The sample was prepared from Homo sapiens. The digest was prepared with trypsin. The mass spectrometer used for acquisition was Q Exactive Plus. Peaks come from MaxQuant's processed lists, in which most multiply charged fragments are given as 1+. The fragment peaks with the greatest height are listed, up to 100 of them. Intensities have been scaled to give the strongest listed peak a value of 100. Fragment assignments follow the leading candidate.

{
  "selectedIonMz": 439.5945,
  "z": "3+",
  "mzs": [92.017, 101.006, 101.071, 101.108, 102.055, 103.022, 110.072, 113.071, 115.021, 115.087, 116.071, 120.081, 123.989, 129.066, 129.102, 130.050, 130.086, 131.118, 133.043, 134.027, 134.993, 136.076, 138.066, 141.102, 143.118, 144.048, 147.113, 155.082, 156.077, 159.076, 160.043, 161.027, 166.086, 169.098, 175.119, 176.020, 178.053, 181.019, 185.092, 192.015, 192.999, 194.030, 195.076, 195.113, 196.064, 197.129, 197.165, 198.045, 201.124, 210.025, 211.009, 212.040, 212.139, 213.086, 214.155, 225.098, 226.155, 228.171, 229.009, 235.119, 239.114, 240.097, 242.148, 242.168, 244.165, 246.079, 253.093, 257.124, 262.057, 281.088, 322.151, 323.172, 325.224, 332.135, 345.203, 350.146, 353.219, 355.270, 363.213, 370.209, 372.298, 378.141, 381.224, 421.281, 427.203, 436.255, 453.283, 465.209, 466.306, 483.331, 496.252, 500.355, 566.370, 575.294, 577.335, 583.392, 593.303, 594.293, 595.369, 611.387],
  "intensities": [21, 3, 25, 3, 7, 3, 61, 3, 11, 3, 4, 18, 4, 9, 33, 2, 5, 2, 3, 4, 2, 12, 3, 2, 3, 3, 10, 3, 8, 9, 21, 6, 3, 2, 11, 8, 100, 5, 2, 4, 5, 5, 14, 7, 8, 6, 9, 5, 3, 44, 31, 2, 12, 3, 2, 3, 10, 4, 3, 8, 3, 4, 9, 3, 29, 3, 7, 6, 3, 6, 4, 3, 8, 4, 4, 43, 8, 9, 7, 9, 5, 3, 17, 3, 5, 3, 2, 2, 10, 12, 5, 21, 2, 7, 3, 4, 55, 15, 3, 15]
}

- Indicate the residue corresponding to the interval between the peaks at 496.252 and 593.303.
  The residue mass of proline (P) is 97.053, which matches the gap of 97.051.

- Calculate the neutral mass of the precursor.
  1315.762 Da. Working: subtract the proton mass 1.00728 from the m/z, then multiply by 3.

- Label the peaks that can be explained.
  110.072 H immonium; 593.303 y5; 350.146 PDH internal; 129.102 y1-H2O; 244.165 y2; 101.071 Q immonium; 381.224 y3; 611.387 b5; 483.331 b4; 147.113 y1; 226.155 y2-H2O; 466.306 b4-NH3; 355.270 b3; 370.209 LQQ internal; 575.294 y5-H2O; 363.213 y3-H2O; 130.086 y1-NH3; 496.252 y4; 583.392 a5; 101.108 a1; 242.168 b4^2

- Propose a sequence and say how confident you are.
  #1 KILQQIPDHPK, probability 99%

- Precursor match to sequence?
  Referenced to the computed m/z of 439.5943, the error is +0.3 ppm.

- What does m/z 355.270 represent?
  m/z 355.270, ion b3, the first 3 residues (KIL), charge 1+.

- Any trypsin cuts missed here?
  Total missed: 1 (after K1).

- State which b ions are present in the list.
  b3, b4 and b5.